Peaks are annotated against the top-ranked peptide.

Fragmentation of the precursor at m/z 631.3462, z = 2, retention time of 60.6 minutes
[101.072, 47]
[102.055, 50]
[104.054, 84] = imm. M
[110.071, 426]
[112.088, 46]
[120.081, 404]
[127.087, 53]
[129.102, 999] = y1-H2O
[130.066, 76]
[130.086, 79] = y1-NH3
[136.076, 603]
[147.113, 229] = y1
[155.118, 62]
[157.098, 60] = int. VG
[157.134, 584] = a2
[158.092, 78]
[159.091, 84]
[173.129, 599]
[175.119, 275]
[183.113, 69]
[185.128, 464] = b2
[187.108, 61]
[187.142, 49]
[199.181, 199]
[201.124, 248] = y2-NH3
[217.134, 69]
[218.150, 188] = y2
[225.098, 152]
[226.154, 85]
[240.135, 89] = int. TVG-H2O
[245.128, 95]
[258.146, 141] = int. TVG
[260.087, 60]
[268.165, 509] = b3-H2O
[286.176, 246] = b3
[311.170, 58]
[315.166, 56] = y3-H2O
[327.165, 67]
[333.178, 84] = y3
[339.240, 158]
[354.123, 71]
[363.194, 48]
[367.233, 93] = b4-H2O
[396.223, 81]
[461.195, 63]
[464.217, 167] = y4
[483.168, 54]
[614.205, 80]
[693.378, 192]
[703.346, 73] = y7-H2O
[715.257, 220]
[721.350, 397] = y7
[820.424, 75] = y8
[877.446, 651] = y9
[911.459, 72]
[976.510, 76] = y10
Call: ALTVGVGTVMDAK
Estimated confidence: firm, 99%
Modified residues: none
Chemical formula: C54H96N14O18S
Explained intensity: 54%
Bonds covered: 9 of 12
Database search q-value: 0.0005
Protein: Glucosamine-6-phosphate isomerase (DPMN_115620, A0A9D4QTI7)
Taxon: Dreissena polymorpha
Order not fixed by the main ion series: A1-L2, G7-V9

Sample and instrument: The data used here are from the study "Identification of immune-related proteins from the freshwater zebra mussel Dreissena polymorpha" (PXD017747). Origin (species): Dreissena polymorpha. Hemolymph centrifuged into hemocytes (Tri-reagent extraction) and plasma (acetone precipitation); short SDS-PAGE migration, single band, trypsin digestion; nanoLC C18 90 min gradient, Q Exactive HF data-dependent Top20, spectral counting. The protein sample was treated with trypsin for digestion. The instrument used was Q Exactive HF.